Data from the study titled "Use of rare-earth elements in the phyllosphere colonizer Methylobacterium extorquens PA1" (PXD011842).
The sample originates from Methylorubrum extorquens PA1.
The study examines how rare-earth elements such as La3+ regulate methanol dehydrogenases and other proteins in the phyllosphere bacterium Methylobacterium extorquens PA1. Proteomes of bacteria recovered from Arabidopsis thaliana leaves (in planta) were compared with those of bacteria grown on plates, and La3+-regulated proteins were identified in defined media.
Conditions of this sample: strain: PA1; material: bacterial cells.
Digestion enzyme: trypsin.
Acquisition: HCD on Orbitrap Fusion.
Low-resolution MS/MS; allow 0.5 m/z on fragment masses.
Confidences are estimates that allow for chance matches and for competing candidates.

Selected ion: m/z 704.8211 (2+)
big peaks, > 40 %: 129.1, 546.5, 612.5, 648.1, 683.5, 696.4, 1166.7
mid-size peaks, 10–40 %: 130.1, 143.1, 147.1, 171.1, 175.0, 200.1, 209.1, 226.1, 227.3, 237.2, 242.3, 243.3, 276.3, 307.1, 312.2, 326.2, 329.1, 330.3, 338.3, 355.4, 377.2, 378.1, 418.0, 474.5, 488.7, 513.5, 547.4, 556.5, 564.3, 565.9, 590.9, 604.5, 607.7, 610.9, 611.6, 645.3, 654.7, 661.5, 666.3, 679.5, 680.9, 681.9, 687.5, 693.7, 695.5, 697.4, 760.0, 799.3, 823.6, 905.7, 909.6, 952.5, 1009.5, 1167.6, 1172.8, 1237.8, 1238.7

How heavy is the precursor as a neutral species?
Using (m/z − 1.00728) × 2, the mass is 1407.628 Da.

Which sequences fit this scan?
AVGGDGENYEEIR
Confidence: confident

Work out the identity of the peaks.
175.0 (y1) | 546.5 (y4) | 823.6 (y6) | 952.5 (y7) | 1009.5 (y8) | 1238.7 (y11) | 171.1 (b2) | 143.1 (a2) | 200.1 (a3) | 547.4 (y4 iso1)

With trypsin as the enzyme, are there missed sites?
There are none.

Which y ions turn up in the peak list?
y1, y4, y6, y7, y8 and y11.

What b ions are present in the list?
b2.